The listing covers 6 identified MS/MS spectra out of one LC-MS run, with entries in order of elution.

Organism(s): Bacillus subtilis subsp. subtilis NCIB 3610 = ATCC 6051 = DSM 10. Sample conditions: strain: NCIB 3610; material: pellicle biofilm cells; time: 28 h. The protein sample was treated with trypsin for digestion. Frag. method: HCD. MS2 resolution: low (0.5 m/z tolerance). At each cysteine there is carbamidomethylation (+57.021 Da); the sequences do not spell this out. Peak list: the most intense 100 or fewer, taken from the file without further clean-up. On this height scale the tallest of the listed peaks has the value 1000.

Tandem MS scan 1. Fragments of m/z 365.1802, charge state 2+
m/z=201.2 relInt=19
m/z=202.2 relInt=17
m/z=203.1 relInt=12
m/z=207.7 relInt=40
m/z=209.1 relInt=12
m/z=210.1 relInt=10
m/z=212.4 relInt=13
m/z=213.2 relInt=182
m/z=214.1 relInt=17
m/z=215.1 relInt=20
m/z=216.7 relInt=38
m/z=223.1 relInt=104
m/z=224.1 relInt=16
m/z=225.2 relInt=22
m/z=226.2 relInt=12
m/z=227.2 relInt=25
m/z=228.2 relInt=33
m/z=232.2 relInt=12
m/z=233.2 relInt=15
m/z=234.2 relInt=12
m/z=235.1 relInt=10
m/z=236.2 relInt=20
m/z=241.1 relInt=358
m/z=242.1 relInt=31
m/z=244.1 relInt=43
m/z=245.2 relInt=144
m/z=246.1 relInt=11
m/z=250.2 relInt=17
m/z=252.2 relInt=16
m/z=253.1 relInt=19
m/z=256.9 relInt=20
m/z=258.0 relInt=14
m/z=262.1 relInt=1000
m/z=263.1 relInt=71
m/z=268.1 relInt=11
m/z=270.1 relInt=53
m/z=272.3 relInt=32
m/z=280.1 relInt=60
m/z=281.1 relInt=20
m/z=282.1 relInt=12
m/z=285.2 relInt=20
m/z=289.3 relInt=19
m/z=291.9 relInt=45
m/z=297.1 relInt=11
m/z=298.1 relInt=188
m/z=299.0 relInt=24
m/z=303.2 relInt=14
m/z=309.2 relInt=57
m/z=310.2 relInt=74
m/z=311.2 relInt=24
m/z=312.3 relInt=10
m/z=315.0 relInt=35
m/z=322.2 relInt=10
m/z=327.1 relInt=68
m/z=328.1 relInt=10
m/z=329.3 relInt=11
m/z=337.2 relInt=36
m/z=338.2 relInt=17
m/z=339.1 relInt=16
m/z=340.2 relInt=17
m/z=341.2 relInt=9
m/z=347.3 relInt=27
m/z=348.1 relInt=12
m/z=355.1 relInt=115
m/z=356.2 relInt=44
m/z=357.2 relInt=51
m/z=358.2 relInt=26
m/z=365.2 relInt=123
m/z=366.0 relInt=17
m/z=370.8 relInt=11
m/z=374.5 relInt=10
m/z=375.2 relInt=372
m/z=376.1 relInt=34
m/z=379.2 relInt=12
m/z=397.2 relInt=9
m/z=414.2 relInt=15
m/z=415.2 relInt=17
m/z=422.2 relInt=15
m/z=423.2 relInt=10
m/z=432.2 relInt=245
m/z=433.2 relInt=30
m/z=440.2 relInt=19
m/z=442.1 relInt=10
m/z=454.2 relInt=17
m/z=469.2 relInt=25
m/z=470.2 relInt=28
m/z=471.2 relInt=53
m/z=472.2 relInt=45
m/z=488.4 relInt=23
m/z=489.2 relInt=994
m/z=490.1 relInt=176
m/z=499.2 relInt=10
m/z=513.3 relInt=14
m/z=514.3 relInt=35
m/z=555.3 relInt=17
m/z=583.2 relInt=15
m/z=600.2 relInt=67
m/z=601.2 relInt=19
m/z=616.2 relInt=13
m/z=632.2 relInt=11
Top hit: (pyro)-QEGGLSR (prob. 99%)
Annotation: 262.1 (y2), 375.2 (y3), 432.2 (y4), 489.2 (y5), 241.1 (b2), 298.1 (b3), 355.1 (b4), 244.1 (y2-H2O), 471.2 (y5-H2O), 223.1 (b2-H2O), 280.1 (b3-H2O), 213.2 (a2), 270.1 (a3), 327.1 (a4), 245.2 (y5++ or y2-NH3), 376.1 (y3 M+1), 433.2 (y4 M+1), 490.1 (y5 M+1)

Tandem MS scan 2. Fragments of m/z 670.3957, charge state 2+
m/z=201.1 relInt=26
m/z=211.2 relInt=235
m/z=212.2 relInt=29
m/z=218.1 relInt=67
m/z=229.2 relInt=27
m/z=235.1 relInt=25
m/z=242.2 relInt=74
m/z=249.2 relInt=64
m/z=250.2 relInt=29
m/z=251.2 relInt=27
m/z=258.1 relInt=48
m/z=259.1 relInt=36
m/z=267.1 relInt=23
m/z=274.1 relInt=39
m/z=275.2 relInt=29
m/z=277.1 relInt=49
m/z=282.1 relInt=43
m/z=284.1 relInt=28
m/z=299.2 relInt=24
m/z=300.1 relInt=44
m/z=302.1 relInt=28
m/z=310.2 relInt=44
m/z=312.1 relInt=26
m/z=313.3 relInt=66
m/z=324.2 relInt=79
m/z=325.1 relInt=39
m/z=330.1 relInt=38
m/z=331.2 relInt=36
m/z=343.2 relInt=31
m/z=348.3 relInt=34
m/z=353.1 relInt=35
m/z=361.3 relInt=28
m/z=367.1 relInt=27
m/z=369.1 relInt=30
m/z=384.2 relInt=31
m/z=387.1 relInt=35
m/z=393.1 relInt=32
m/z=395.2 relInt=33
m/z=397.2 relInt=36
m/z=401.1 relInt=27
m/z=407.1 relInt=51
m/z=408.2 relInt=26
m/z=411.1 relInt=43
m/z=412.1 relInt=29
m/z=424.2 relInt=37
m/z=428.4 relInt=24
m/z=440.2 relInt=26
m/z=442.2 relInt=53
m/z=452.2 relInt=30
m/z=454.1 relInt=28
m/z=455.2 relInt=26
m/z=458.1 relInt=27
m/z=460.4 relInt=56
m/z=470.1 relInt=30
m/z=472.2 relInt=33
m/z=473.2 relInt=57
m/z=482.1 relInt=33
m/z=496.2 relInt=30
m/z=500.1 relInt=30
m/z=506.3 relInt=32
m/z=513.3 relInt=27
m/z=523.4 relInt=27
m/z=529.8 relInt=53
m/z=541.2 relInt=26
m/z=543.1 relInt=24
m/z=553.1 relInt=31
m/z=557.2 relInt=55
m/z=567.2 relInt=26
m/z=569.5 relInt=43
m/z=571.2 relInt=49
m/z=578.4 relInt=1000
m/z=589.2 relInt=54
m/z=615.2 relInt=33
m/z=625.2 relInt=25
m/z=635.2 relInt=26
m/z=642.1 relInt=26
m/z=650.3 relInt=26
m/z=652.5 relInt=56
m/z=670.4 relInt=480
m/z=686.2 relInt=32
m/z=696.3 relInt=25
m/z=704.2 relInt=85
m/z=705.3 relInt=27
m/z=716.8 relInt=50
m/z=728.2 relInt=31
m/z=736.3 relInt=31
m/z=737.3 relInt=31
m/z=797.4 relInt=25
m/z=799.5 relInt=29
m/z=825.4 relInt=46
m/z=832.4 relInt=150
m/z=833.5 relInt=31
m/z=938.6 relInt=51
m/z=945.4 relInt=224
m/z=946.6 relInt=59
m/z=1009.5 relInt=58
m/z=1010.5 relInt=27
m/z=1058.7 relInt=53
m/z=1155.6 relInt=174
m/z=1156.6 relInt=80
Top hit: AIPIIKDEELAK (prob. 99%)
Annotation: 218.1 (y2), 331.2 (y3), 704.2 (y6), 832.4 (y7), 945.4 (y8), 1155.6 (y10), 578.4 (y10++), 282.1 (b3), 395.2 (b4), 1009.5 (b9), 201.1 (y2-NH3), 442.2 (y4-H2O), 705.3 (y6 M+1), 833.5 (y7 M+1), 946.6 (y8 M+1), 1010.5 (b9 M+1), 1156.6 (y10 M+1)

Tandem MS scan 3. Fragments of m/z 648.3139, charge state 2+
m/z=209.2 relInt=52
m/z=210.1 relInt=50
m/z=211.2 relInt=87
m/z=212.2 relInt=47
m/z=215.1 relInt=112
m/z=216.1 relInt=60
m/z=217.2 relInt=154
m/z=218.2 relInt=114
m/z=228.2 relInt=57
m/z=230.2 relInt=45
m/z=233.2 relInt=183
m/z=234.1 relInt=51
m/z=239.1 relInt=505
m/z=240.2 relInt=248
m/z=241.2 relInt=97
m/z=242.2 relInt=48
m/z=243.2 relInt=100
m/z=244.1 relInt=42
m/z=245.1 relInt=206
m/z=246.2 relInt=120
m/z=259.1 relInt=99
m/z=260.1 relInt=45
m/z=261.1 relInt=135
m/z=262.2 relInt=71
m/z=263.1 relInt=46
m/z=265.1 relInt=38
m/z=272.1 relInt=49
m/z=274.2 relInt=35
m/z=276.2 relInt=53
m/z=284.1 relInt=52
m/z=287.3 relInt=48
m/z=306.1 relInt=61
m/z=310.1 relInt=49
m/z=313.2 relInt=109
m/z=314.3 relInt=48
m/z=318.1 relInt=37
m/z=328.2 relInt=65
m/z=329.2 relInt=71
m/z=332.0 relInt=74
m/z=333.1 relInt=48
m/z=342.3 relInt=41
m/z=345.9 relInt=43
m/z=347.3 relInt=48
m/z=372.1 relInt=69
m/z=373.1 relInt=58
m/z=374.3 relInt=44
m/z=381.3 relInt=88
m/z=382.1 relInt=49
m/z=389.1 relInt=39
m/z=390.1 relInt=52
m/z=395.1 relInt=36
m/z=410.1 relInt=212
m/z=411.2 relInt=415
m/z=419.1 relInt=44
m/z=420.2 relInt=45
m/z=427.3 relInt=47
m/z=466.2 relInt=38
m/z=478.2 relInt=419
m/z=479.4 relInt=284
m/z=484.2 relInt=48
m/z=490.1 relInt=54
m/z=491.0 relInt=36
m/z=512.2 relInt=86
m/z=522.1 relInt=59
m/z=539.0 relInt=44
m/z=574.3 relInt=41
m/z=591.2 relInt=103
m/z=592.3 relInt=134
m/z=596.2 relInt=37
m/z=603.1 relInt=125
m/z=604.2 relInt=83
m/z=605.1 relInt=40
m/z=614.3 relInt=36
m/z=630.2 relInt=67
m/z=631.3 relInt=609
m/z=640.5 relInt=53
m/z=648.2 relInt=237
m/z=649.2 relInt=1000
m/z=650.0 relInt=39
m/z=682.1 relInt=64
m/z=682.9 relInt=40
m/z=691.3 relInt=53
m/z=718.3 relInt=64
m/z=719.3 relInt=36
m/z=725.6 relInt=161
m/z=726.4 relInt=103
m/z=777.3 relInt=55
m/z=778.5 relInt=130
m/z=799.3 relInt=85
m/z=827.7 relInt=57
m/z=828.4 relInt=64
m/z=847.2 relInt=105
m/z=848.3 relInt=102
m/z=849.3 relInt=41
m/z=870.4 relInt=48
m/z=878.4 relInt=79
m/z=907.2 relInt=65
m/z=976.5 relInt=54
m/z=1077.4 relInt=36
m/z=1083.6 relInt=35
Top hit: EMEESVLPYAK (prob. 90%)
Annotation: 381.3 (y3), 478.2 (y4), 591.2 (y5), 777.3 (y7), 261.1 (b2), 390.1 (b3), 574.3 (y5-NH3), 372.1 (b3-H2O), 233.2 (a2)

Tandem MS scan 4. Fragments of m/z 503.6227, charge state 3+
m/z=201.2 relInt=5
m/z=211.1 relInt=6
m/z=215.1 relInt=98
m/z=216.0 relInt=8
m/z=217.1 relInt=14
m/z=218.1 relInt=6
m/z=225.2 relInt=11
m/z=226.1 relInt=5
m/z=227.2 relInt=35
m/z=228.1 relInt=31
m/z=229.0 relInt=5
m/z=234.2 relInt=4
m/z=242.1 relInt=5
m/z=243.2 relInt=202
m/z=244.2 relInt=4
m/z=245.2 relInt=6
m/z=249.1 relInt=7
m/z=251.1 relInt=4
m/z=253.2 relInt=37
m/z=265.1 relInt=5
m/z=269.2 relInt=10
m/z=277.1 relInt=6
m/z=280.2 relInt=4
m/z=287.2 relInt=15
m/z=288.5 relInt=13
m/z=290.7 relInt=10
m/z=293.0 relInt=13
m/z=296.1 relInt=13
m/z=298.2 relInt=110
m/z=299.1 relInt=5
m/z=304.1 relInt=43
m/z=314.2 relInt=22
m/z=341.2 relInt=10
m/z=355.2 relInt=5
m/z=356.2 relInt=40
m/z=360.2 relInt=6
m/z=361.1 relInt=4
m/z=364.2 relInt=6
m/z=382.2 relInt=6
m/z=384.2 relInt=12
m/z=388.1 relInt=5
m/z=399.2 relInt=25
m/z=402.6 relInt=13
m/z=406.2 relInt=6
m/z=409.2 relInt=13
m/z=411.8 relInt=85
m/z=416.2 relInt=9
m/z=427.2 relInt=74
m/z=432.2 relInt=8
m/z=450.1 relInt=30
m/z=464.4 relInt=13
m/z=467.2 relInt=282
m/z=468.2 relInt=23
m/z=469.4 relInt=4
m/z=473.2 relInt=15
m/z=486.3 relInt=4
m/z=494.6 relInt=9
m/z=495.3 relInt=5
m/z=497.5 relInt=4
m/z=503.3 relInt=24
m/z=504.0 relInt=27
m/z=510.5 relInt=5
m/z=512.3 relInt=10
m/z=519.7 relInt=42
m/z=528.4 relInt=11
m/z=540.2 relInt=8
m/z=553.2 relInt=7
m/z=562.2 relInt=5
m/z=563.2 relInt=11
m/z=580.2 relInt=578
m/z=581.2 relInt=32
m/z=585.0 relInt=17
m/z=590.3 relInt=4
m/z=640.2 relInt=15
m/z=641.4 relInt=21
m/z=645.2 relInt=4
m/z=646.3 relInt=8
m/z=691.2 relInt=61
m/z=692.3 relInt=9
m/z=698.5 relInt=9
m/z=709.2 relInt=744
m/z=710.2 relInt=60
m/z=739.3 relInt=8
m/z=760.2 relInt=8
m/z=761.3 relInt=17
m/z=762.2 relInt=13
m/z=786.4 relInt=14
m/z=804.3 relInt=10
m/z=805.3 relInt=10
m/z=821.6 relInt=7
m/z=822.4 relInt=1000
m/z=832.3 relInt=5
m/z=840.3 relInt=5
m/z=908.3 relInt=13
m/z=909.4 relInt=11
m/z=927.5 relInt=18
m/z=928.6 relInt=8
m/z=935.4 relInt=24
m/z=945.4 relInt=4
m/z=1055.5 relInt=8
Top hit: LNLLQSTVSHQLR (prob. 99%)
Annotation: 641.4 (y11++), 399.2 (y3-NH3), 411.8 (y7-H2O++)

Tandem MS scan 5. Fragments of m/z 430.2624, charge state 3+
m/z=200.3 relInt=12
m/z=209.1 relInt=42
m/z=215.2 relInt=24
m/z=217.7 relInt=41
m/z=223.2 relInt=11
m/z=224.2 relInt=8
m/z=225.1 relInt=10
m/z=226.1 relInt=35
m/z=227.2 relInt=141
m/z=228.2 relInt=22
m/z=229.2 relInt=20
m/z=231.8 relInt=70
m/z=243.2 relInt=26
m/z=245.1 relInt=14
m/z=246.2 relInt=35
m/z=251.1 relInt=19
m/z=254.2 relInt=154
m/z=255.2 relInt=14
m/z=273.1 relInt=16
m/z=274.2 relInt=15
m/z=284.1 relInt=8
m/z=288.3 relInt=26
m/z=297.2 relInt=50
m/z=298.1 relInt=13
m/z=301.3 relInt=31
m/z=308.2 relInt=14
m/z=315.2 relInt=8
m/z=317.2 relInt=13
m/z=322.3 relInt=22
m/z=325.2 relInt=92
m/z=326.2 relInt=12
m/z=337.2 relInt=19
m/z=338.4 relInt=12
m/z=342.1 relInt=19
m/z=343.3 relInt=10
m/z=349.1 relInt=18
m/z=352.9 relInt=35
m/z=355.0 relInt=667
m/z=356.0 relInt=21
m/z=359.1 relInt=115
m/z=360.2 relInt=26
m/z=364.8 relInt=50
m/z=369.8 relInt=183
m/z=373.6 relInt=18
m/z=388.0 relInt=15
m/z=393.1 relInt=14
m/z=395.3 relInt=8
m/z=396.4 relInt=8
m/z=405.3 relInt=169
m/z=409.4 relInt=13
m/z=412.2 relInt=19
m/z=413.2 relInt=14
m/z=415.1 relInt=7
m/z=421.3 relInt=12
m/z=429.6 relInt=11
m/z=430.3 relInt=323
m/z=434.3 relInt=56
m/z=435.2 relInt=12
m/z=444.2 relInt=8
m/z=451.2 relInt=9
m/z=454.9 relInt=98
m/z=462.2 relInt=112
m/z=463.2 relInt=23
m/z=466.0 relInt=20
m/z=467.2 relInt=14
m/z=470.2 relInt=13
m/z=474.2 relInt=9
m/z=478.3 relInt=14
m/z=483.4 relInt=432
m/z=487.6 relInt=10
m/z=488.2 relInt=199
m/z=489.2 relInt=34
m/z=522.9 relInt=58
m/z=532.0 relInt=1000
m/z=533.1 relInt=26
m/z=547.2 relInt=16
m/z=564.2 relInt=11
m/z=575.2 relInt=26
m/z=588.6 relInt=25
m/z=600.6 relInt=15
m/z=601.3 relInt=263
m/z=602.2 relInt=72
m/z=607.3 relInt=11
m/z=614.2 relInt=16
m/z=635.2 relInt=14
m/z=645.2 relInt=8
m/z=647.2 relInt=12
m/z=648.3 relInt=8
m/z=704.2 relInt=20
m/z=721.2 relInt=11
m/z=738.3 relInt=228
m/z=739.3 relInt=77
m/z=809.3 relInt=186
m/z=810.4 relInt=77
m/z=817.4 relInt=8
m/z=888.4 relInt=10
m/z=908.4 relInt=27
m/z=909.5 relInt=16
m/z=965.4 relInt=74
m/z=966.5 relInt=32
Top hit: ILPGVAHLELAR (prob. 99%)
Annotation: 246.2 (y2), 359.1 (y3), 488.2 (y4), 601.3 (y5), 738.3 (y6), 369.8 (y6++), 809.3 (y7), 405.3 (y7++), 908.4 (y8), 454.9 (y8++), 965.4 (y9), 483.4 (y9++), 532.0 (y10++), 355.0 (y10+++), 227.2 (b2), 209.1 (b2-H2O), 462.2 (b5-H2O), 360.2 (y3 M+1), 463.2 (b5-H2O M+1), 489.2 (y4 M+1), 602.2 (y5 M+1), 739.3 (y6 M+1), 810.4 (y7 M+1), 909.5 (y8 M+1), 966.5 (y9 M+1)

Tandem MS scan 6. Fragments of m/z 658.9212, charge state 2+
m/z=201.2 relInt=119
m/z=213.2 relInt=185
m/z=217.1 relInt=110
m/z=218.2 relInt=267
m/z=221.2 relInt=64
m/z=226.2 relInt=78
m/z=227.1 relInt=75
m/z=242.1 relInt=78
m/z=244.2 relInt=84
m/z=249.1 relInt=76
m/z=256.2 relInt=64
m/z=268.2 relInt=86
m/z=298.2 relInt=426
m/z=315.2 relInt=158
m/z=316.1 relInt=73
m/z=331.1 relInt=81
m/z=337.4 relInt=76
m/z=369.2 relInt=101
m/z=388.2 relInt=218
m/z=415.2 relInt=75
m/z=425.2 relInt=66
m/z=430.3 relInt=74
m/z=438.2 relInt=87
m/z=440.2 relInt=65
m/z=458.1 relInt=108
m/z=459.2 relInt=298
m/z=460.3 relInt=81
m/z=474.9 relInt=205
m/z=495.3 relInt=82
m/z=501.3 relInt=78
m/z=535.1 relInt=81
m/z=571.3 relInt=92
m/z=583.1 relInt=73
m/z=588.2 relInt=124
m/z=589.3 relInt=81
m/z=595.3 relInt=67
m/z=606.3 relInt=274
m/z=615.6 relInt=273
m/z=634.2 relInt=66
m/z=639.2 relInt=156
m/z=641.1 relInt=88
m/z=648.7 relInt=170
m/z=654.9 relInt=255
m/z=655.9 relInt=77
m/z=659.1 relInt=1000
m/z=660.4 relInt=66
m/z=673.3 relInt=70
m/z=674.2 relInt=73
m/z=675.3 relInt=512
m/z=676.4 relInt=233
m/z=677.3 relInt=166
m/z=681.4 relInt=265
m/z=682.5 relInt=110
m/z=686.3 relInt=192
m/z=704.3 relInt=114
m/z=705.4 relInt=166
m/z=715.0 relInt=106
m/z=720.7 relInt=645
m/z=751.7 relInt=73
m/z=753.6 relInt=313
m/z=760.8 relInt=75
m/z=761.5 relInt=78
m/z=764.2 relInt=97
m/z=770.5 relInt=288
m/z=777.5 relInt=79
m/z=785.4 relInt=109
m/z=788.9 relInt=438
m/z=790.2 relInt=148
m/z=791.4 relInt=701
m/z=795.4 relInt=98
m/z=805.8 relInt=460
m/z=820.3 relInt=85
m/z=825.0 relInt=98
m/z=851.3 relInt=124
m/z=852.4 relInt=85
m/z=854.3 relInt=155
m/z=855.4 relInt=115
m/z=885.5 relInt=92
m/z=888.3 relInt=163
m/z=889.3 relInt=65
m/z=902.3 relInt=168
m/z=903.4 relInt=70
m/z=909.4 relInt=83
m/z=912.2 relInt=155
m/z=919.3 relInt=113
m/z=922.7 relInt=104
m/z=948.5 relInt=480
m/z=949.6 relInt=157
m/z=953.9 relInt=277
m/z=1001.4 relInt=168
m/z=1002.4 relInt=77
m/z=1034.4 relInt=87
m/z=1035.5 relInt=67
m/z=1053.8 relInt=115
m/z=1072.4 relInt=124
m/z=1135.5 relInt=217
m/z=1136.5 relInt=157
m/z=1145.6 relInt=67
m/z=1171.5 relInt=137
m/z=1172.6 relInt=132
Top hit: ALLAPGLPGIVAPK (prob. 90%)
Annotation: 244.2 (y2), 315.2 (y3), 681.4 (y7), 948.5 (y10), 474.9 (y10++), 298.2 (b3), 369.2 (b4), 226.2 (y2-H2O), 885.5 (b10-H2O), 495.3 (a6), 682.5 (y7 M+1), 949.6 (y10 M+1)